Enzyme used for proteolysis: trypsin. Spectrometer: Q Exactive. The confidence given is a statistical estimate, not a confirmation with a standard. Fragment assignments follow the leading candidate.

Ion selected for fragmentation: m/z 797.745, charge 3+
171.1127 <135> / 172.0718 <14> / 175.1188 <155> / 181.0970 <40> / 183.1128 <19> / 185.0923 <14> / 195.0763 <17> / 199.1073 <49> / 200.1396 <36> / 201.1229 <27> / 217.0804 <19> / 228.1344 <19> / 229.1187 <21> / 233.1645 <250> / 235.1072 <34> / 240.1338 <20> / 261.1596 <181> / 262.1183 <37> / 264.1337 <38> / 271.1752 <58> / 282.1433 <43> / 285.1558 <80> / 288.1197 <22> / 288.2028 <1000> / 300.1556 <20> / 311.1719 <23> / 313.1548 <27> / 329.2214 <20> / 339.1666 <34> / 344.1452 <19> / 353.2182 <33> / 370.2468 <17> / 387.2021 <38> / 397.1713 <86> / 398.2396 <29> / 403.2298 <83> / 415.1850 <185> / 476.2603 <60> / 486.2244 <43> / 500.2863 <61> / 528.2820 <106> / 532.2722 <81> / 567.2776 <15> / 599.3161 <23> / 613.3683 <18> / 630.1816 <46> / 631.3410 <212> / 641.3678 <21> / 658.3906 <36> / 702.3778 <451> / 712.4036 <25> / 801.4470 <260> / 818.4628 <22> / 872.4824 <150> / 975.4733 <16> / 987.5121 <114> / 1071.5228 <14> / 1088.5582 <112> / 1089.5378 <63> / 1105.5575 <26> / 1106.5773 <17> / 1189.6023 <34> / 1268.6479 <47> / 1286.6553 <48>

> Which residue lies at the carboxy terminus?
The residue is arginine (R).

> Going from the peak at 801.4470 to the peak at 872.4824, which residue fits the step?
Spacing 71.0354 -> alanine (A), residue mass 71.0371.

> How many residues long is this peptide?
The peptide has 22 residues.

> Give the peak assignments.
ion	m/z
y1	175.1188
y2	288.2028
y3	403.2298
y4	532.2722
y5	631.3410
y6	702.3778
y7	801.4470
y8	872.4824
y9	987.5121
y10	1088.5582
y11	1189.6023
y12	1286.6553
b2	261.1596
b6	658.3906
b10	1105.5575
y2-17	271.1752
y10-17	1071.5228
y12-18	1268.6479
b5-17	528.2820
b6-17	641.3678
b7-17	712.4036
a2	233.1645
internal LG	171.1127
internal GN	172.0718
internal PT-18	181.0970
internal PT	199.1073
internal NL-28	200.1396
internal VE-28	201.1229
internal TD	217.0804
internal NL	228.1344
internal VE	229.1187
internal FN	262.1183
internal LGN	285.1558
internal TDA	288.1197
internal LAD	300.1556
internal VED	344.1452
internal LLGN	398.2396
internal PTTD	415.1850

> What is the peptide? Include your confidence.
FLLGNLADFNPTTDAVAVEDLR (secure)

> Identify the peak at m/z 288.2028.
The peak at m/z 288.2028 belongs to y2, i.e. the last 2 residues (LR), charge 1+.

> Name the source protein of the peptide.
Isoleucine--tRNA ligase (ileS2, A0AAX6BPM0), residues 653 to 674; it is shared, with other genes numbering 1.